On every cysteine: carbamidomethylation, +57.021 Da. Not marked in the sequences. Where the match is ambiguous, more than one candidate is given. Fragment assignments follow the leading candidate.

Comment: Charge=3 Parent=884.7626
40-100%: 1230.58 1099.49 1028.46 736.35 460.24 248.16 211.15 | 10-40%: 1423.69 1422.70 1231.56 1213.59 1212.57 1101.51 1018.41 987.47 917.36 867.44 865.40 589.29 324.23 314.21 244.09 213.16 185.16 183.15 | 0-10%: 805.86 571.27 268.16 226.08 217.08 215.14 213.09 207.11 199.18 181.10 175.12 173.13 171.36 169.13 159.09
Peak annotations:
248.16 y2 +TK
460.24 y4 +PD
589.29 y5 +E
736.35 y6 +F
865.40 y7 +E
1028.46 y8 +Y
1099.49 y9 +A
1212.57 y10 +L
1422.70 y12 +PL
213.16 b2 +VI
314.21 b3 +T
987.47 b10
1101.51 b11 +N
1230.58 b12 +E
571.27 y5-H2O
1423.69 b14-NH3
185.16 a2
183.15 int. PL-CO
211.15 int. PL
213.09 int. PD
215.14 int. IT
217.08 int. DT
226.08 int. EN-H2O
244.09 int. EN
324.23 int. PLL
Putative peptide: VITPFGGEGENEPLLAYEFEPDTK
Confidence: secure
Intensity explained: 79%
Bond coverage: 13 of 23
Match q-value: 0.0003
Source protein: ATP synthase subunit gamma, mitochondrial (THAPSDRAFT_5026, B8C1R6)
Measured neutral mass: 2651.266 Da
Order not fixed by the main ion series: V1-I2, P4-E10, P13-L14, P21-D22, T23-K24

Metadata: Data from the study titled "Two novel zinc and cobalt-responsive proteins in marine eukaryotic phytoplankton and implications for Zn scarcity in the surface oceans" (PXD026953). Sample conditions: organism: Thalassiosira pseudonana; strain: CCMP1335; material: whole cells; treatment: cobalt added (no zinc); time: log phase; medium: EDTA-buffered trace metal seawater medium. Digestion was done with trypsin. What were the spectra measured on? Q Exactive.